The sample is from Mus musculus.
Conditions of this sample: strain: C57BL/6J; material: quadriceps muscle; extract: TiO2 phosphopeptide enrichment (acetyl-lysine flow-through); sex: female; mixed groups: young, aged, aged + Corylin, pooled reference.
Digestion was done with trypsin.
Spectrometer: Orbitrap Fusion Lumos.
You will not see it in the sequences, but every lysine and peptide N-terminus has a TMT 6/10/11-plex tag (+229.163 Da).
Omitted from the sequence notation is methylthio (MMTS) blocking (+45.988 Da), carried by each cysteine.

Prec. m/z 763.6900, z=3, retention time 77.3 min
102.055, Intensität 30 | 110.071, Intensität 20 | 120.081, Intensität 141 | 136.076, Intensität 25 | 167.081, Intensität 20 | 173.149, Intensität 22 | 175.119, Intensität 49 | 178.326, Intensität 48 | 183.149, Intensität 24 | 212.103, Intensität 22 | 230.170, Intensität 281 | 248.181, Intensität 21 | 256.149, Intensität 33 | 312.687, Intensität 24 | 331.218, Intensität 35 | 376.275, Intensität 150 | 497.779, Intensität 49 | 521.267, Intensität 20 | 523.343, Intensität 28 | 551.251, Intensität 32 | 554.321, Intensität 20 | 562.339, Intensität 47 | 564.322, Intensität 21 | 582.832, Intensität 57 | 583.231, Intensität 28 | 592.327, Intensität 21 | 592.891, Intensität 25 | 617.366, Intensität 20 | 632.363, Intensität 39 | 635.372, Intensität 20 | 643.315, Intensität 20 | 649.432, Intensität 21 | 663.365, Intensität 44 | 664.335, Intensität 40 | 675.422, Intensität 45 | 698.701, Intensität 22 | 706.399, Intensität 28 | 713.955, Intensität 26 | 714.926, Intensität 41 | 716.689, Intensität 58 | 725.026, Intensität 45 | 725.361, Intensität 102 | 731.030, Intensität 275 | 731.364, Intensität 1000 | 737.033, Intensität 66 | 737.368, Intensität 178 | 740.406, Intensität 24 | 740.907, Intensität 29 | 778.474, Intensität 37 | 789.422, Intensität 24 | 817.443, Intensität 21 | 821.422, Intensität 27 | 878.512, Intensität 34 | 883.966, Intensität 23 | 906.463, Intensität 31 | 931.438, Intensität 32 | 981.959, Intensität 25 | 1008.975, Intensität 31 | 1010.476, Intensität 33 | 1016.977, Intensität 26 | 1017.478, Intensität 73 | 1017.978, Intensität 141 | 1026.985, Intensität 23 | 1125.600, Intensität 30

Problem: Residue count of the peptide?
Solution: It has 15 residues.

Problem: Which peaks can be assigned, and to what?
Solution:
- 175.119: y1
- 583.231: y5
- 331.218: b1
- 551.251: b3
- 664.335: b4
- 906.463: b6
- 632.363: b7^2
- 643.315: y9-98^2
- 740.406: b9-98^2
- 731.030: parent-98^3
- 102.055: E immonium
- 120.081: F immonium
- 230.170: tag ion
- 740.907: b9-98^2 13C

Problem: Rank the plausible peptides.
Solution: TCALLEKFS(ph)ETTGCR (confidence 98%)

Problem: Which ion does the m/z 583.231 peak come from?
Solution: m/z 583.231 is assigned as y5, that is, the last 5 residues (TTGCR), charge 1+.